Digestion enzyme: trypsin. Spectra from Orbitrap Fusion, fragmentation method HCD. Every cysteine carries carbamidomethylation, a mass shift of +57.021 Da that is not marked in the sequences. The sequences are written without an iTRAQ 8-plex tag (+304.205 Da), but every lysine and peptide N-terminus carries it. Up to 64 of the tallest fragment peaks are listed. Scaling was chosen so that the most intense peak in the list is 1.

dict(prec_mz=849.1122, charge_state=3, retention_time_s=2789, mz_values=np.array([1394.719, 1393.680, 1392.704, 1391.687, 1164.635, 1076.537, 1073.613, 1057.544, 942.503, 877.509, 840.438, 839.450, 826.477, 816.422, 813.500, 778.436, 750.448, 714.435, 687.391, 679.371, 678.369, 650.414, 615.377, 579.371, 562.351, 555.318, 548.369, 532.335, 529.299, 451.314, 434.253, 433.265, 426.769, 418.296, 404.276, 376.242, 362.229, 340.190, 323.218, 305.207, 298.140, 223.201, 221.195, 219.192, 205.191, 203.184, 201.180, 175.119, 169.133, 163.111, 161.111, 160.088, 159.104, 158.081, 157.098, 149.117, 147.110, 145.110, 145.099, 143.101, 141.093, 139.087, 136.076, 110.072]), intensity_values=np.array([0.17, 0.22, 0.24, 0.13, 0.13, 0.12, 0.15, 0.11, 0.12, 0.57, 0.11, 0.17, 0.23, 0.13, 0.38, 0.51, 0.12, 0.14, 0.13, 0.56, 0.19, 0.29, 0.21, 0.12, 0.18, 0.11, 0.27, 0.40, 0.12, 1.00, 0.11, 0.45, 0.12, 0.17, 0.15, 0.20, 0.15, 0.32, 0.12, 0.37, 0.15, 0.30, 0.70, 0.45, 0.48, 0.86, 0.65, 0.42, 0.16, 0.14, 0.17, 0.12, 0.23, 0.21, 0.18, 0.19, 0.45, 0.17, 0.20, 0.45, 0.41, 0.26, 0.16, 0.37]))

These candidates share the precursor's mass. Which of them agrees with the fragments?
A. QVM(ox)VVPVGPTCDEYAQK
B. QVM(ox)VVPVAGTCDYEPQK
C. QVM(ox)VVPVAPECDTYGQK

Select A (QVM(ox)VVPVGPTCDEYAQK).

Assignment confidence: 0.99
Peaks accounted for: y1 at 451.314; y2 at 579.371; y3 at 650.414; y5 at 942.503; y6 at 1057.544; b1 at 433.265; b2 at 532.335; b3 at 679.371; b4 at 778.436; b5 at 877.509; b7 at 1073.613; y2-NH3 at 562.351; b4-CH4SO at 714.435; b5-CH4SO at 813.500; Y immonium at 136.076